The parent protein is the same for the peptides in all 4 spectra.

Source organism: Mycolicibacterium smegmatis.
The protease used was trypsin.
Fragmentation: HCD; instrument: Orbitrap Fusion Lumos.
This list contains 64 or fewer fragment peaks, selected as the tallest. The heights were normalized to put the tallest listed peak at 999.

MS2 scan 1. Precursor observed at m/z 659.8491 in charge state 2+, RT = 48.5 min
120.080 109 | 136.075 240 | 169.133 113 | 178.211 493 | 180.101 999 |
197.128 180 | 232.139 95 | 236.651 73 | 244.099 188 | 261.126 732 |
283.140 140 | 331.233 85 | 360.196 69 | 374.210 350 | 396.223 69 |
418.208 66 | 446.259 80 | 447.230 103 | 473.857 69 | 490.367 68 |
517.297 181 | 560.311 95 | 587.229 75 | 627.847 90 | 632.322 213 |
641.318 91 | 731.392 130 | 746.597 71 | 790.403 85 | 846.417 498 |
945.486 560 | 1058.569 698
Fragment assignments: 261.126 [b2+]; 1058.569 [y10+]; 945.486 [y9+]; 846.417 [y8+]; 374.210 [b3+]; 632.322 [y6+]; 517.297 [y5+]; 197.128 [b2-CH4SO+]; 731.392 [y7+]; 627.847 [p-CH4SO++]; 331.233 [y3+]; 446.259 [y4+]
Sequences that fit:
1. LM(+15.99)LVDVDADALK (99%)
Probably co-isolated: LGVTIYEQSPVTEISQGR, charge 3, m/z 659.68; its peaks: 232.139 [y2+]; 360.196 [y3+]; 447.230 [y4+]; 560.311 [y5+]; 790.403 [y7+]

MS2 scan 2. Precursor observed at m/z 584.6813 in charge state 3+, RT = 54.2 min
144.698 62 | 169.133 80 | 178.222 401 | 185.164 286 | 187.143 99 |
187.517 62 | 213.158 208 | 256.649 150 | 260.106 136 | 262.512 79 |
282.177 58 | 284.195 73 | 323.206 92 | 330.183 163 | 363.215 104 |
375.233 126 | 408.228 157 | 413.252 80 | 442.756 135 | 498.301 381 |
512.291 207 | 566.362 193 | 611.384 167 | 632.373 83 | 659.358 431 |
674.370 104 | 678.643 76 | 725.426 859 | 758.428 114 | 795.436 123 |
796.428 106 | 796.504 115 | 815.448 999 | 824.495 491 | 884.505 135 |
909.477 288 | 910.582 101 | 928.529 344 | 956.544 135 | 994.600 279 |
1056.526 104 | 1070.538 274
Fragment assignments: 815.448 [y7+]; 725.426 [b6+]; 824.495 [b7+]; 659.358 [y5+]; 498.301 [b4+]; 928.529 [y8+]; 185.164 [int(VL-CO)]; 994.600 [b9+]; 213.158 [int(VL)]; 512.291 [y4+]; 611.384 [b5+]; 330.183 [y5++]; 408.228 [y7++]; 256.649 [y4++]; 375.233 [y3+]; 796.504 [a7+]; 758.428 [y6+]; 363.215 [b6++]
Sequences that fit:
1. RLLDINVLGVFHTVR (99%)

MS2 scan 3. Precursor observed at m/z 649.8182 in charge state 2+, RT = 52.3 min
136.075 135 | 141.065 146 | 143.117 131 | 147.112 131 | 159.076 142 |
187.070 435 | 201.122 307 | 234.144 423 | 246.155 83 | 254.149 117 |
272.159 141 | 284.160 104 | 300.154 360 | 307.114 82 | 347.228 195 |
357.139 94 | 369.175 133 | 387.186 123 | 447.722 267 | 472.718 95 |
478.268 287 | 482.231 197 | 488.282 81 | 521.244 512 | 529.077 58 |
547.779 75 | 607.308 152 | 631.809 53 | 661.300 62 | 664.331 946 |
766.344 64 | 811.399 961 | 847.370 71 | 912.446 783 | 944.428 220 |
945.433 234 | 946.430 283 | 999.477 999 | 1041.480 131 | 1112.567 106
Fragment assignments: 999.477 [y9+]; 811.399 [y7+]; 664.331 [y6+]; 912.446 [y8+]; 187.070 [b2+]; 234.144 [y2+]; 300.154 [b3+]; 201.122 [int(LS)]; 478.268 [y4+]; 447.722 [y8-H2O++]; 347.228 [y3+]; 607.308 [y5+]; 159.076 [a2+]; 272.159 [a3+]; 369.175 [b4-H2O+]; 147.112 [y1+]; 387.186 [b4+]; 1112.567 [y10+]; 547.779 [y10-H2O++]
Sequences that fit:
1. ADLSTFGEMLSK (99%)
Probably co-isolated: GLTLAAVDYPPDDELEAR, charge 3, m/z 648.99; its peaks: 246.155 [y2+]; 488.282 [y4+]; 847.370 [y7+]; 944.428 [y8+]; 1041.480 [y9+]

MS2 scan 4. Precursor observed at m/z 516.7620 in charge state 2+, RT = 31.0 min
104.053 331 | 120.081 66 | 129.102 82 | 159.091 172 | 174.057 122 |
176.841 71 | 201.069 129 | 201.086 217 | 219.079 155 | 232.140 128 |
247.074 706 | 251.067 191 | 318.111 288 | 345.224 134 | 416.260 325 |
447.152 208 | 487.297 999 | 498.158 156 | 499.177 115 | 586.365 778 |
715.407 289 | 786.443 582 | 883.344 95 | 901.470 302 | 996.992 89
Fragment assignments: 487.297 [y5+]; 586.365 [y6+]; 247.074 [b2+]; 786.443 [y8+]; 104.053 [immonium M]; 416.260 [y4+]; 901.470 [y9+]; 715.407 [y7+]; 318.111 [b3+]; 201.086 [int(AE)]; 447.152 [b4+]; 219.079 [a2+]; 345.224 [y3+]; 232.140 [y2+]
Sequences that fit:
1. MDAEVAALGR (99%)

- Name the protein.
  Short-chain dehydrogenase/reductase SDR (MSMEI_4090, I7FPA9).

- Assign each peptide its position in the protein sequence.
  LMLVDVDADALK (37-48), RLLDINVLGVFHTVR (110-124), ADLSTFGEMLSK (198-209), MDAEVAALGR (274-283).

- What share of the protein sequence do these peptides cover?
  They account for 49 of the protein's 295 residues (17%).